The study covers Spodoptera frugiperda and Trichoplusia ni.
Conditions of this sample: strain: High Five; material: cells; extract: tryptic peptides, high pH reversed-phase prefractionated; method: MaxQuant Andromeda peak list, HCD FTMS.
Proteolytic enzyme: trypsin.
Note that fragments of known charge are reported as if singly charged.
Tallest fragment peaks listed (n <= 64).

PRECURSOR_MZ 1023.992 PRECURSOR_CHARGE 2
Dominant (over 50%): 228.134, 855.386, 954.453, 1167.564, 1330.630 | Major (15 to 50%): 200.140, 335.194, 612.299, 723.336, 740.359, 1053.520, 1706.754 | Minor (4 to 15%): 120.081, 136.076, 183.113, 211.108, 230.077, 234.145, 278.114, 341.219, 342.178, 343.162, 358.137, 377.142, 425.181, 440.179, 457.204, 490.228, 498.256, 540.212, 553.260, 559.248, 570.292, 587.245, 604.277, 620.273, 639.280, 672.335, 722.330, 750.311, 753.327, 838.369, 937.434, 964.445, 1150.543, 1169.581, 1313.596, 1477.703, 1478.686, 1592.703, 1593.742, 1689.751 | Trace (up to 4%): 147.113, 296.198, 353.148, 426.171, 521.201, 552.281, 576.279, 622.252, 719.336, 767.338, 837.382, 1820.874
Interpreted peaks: 228.134 = b2 | 954.453 = y8 | 855.386 = y7 | 1330.630 = y11 | 1167.564 = y10 | 740.359 = y6 | 1706.754 = y14 | 1053.520 = y9 | 612.299 = y5 | 200.140 = a2 | 335.194 = y3 | 723.336 = y6-NH3 | 498.256 = y4 | 1477.703 = y12 | 343.162 = internal IND | 457.204 = internal NIND | 211.108 = b2-NH3 | 1150.543 = y10-NH3 | 553.260 = b5-NH3 | 341.219 = b3 | 234.145 = y2 | 230.077 = internal ND | 278.114 = internal YN | 1313.596 = y11-NH3 | 490.228 = internal INDF | 540.212 = internal NDFY | 342.178 = internal NIN | 1689.751 = y14-NH3 | 136.076 = Y immonium | 358.137 = internal DQN | 570.292 = b5 | 937.434 = y8-NH3 | 120.081 = F immonium | 425.181 = internal FYN | 552.281 = b5-H2O | 521.201 = internal DQNY | 837.382 = y7-H2O | 147.113 = y1
Best match: ININDFYNVVDQNYTSK (confident, 99%)
PTMs: none
Elemental formula: C91H135N23O31
Calculated mass: 2045.9694 Da
Matched intensity: 83%
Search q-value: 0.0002
Taxon: Trichoplusia ni
Order not shown by the fragments: I1-N2, N4-D5